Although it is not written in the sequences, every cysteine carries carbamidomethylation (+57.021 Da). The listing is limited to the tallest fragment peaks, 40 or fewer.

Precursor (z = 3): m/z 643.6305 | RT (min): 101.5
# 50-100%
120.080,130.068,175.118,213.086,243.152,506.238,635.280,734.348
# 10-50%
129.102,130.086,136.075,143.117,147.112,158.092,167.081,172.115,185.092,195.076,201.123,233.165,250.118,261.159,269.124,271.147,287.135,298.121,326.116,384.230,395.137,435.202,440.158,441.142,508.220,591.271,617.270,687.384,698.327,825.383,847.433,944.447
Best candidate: [Delta:H(2)C(2)]-IMLFTNEDNPHGNDSAK
Confidence in the match: 0.35
Also possible: other, 0.65
Neutral mass: 1927.870 Da
Interpreted peaks: 147.112 (y1); 591.271 (y6); 825.383 (y8); 271.147 (b2); 384.230 (b3); 129.102 (y1-H2O); 130.086 (y1-NH3); 201.123 (y2-NH3); 287.135 (y6-H2O++); 243.152 (a2); 120.080 (imm F)

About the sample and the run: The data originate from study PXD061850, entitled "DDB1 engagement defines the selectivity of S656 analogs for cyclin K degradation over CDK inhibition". The sample under study is from Homo sapiens. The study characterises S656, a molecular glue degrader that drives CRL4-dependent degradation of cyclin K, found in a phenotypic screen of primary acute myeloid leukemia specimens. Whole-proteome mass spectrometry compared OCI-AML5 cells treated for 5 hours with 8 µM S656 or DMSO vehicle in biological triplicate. Sample conditions: strain: OCI-AML5; material: cells. Proteolytic enzyme: trypsin. Fragmentation by HCD; spectra measured on Q Exactive HF.